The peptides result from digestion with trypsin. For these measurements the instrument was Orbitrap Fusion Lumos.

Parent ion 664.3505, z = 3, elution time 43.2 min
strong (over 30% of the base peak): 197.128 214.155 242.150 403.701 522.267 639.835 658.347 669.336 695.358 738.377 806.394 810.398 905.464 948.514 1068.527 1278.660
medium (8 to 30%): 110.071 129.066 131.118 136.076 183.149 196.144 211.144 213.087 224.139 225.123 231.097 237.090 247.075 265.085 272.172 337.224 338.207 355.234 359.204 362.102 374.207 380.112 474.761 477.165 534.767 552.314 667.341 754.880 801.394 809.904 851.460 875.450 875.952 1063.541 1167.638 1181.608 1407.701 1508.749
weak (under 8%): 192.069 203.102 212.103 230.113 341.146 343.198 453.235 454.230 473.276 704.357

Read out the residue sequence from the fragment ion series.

Taking the precursor at m/z 664.3505 with its charge of 3+, we get a neutral mass of 1990.030 Da.

y fragments, read from the C-terminus, starting with one water and one proton (19.018):
y2 272.172: +253.154 = a mass that would fit P + R
y3 359.204: +87.032 = S
y4 522.267: +163.063 = Y
y5 669.336: +147.069 = F
y6 806.394: +137.058 = H
y7 905.464: +99.070 = V
y8 1068.527: +163.063 = Y
y9 1181.608: +113.081 = L/I
y10 1278.660: +97.052 = P
y11 1407.701: +129.041 = E
y12 1508.749: +101.048 = T
MH+ minus the last y ion: 482.29 = an unresolved gap

We read the b series from the N-terminus, starting from a proton (1.007):
b2 242.150: +241.143 = a mass that would fit L/I + Q
b3 355.234: +113.084 = L/I

Across the two ladders, b 355.234 to the complement of y 1508.749: 128.06 = Q

From these steps alone: {241.143}LQTEPLYVHFYS{253.154}. L is written for L/I.

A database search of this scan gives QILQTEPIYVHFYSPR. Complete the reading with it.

The gap of 241.143 is QI, calculated 241.143.
The gap of 253.154 is PR, calculated 253.154.
The peptide's calculated mass is 1990.031 Da.

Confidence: 0.99
Explained peaks: 272.172 (y2), 359.204 (y3), 522.267 (y4), 669.336 (y5), 806.394 (y6), 403.701 (y6++), 905.464 (y7), 453.235 (y7++), 1068.527 (y8), 534.767 (y8++), 1181.608 (y9), 1278.660 (y10), 639.835 (y10++), 1407.701 (y11), 704.357 (y11++), 1508.749 (y12), 754.880 (y12++), 875.450 (y14++), 242.150 (b2), 355.234 (b3), 695.358 (y11-H2O++), 809.904 (y13-H2O++), 810.398 (y13-NH3++), 224.139 (b2-H2O), 225.123 (b2-NH3), 337.224 (b3-H2O), 338.207 (b3-NH3), 1167.638 (b10-H2O), 214.155 (a2), 658.347 (precursor-H2O+++), 183.149 (int(PI-CO)), 203.102 (int(TE-CO)), 211.144 (int(PI)), 212.103 (int(QT-H2O)), 213.087 (int(TE-H2O)), 230.113 (int(QT)), 231.097 (int(TE)), 343.198 (int(LQT)), 374.207 (int(PIY)), 473.276 (int(PIYV)), 110.071 (H immonium), 136.076 (Y immonium), 875.952 (y14++ isotope)